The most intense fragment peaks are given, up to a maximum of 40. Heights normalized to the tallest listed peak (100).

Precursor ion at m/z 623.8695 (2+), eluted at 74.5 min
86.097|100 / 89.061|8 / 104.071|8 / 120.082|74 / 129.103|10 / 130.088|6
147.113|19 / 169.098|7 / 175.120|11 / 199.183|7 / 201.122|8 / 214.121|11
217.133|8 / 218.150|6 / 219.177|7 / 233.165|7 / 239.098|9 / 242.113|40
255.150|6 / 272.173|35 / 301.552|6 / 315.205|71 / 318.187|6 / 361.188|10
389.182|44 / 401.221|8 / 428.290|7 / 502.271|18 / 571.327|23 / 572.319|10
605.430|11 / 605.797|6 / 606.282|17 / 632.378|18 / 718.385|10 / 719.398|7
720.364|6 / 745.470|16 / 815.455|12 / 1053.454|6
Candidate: [+27.9949]-NVFLLGFIPAK (good)
Modifications: formylation on the N-terminus
Formula: C62H95N13O14
Explained intensity: 66%
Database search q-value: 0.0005
From protein: Regulator of nonsense transcripts 1 (UPF1, Q92900)
Location: 190-200
Species: Homo sapiens
Assignments:
147.113 → y1
218.150 → y2
315.205 → y3
428.290 → y4
632.378 → y6
745.470 → y7
242.113 → b2
389.182 → b3
502.271 → b4
129.103 → y1-H2O
130.088 → y1-NH3
201.122 → y2-NH3
214.121 → a2
361.188 → a3
169.098 → PA internal
86.097 → immonium L/I
120.082 → immonium F

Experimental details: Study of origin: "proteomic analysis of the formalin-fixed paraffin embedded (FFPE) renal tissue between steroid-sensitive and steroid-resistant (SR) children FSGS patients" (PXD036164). Biological source: Homo sapiens. Experimental condition: material: kidney biopsy, formalin-fixed paraffin-embedded; clinical group: focal segmental glomerulosclerosis (children). Protein digestion was performed with trypsin. Fragment spectra were generated by HCD and measured on Q Exactive HF.